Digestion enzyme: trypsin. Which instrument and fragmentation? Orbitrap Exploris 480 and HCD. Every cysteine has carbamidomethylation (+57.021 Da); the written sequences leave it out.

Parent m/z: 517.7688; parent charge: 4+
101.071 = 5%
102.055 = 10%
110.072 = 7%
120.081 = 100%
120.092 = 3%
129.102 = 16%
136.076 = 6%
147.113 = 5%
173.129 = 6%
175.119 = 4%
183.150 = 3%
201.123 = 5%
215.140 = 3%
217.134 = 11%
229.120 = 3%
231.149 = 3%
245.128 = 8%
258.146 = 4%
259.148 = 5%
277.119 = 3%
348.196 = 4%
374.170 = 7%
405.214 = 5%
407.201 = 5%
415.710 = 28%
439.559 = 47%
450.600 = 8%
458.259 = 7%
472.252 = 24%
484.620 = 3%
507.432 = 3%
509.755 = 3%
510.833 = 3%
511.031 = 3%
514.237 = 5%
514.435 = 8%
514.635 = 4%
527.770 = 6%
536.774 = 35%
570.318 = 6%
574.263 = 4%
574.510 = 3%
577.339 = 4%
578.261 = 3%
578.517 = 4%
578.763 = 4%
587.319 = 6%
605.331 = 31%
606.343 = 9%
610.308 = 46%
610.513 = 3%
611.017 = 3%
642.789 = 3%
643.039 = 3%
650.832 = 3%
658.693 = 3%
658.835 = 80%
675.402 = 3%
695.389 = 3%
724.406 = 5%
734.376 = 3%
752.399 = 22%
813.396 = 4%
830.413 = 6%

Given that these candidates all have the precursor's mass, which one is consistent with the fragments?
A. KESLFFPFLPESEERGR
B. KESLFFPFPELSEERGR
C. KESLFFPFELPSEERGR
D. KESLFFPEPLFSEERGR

Final answer: C, KESLFFPFELPSEERGR. The b and y ion matches total 12 for A, 12 for B, 14 for C and 11 for D.

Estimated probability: 99%
Assigned peaks:
y1	175.119
y4++	259.148
y6+++	245.128
y7	830.413
y7++	415.710
y8++	472.252
y9++	536.774
y10++	610.308
y11++	658.835
y11+++	439.559
b2	258.146
b4	458.259
b5	605.331
b6	752.399
y9-H2O++	527.770
b5-H2O	587.319
a5	577.339
a6	724.406
int. SL-CO	173.129
int. SL	201.123
int. FE	277.119
int. PFE	374.170
imm E	102.055
imm F	120.081